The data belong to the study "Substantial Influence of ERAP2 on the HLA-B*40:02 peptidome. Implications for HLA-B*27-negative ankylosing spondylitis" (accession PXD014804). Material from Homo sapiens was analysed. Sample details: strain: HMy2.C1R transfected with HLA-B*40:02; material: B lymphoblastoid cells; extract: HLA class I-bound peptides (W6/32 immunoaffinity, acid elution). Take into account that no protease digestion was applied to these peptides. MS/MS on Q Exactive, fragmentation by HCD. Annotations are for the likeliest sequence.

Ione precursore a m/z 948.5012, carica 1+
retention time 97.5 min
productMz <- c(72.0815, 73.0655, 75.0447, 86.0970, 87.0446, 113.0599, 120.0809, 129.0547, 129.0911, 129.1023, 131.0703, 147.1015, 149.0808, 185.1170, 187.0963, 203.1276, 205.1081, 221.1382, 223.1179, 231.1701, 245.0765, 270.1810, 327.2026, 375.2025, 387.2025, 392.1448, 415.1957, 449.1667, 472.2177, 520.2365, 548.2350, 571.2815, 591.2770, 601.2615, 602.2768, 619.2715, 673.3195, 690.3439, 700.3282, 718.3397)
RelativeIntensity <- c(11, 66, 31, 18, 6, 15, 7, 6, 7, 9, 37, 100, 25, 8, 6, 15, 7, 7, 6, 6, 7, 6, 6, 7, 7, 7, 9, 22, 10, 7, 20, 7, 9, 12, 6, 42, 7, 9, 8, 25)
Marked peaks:
231.1701 y2 +VI
245.0765 b2 +DE
392.1448 b3 +F
449.1667 b4 +G
548.2350 b5 +V
619.2715 b6 +A
718.3397 b7 +V
601.2615 b6-18
700.3282 b7-18
520.2365 a5
591.2770 a6
690.3439 a7
270.1810 int. VAV
327.2026 int. GVAV
375.2025 int. FGVA
72.0815 imm. V
86.0970 imm. L/I
120.0809 imm. F
Call: DEFGVAVVI 99%
Molecular formula: C44H69N9O14
Monoisotopic mass: 947.4964 Da
Matched intensity: 37%
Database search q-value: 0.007
Source protein: DNA repair protein RAD51 homolog 1 (RAD51, Q06609)
Position in protein: 257-265
Protein's organism: Homo sapiens
Precursor neutral mass: 947.494 Da
Stretches of unproven order: D1-E2, V8-I9